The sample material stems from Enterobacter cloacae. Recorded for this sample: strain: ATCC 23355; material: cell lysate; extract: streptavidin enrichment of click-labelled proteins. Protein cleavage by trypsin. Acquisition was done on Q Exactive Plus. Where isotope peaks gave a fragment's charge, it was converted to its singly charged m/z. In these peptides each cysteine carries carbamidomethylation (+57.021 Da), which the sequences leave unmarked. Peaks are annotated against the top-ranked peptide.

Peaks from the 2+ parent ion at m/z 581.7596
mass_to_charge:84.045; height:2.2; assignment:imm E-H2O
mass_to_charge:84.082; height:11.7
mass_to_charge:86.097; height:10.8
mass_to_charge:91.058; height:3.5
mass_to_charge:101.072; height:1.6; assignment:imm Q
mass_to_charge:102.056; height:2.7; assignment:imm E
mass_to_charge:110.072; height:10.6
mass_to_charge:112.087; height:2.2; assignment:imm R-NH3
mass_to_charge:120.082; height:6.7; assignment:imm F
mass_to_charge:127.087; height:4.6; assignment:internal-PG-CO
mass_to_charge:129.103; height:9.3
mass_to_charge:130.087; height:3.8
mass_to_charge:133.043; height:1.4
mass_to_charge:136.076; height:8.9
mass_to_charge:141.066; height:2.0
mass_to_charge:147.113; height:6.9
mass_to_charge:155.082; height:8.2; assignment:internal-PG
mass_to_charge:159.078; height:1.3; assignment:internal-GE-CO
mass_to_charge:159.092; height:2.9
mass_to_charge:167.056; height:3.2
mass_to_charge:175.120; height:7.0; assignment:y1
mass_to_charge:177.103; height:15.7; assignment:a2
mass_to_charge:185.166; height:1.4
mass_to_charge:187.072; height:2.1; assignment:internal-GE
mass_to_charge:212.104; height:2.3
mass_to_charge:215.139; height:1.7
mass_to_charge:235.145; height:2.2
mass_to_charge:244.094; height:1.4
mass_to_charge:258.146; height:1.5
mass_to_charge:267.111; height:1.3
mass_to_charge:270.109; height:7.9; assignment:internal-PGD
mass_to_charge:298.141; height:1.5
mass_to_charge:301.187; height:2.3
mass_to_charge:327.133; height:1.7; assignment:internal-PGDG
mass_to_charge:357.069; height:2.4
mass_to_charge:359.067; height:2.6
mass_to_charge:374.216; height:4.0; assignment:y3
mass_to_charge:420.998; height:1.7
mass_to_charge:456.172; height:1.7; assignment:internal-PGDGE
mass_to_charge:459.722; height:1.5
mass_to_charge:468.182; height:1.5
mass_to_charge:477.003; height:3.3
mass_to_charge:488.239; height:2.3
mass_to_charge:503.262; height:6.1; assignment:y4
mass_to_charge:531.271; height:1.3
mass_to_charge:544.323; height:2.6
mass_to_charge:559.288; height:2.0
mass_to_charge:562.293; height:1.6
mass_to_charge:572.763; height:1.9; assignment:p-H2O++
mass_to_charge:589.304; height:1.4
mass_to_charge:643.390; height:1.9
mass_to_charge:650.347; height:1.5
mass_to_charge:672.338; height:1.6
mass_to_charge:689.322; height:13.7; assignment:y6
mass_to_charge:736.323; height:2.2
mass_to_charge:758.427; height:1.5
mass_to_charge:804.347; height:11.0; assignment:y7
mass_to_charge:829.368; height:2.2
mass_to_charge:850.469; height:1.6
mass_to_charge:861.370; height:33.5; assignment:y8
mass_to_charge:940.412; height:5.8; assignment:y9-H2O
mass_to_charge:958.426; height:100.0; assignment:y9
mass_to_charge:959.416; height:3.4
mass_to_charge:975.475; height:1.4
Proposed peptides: {"GFPGDGEEAQR": "99%"}
Explained intensity: 65%
Observed mass: 1161.505 Da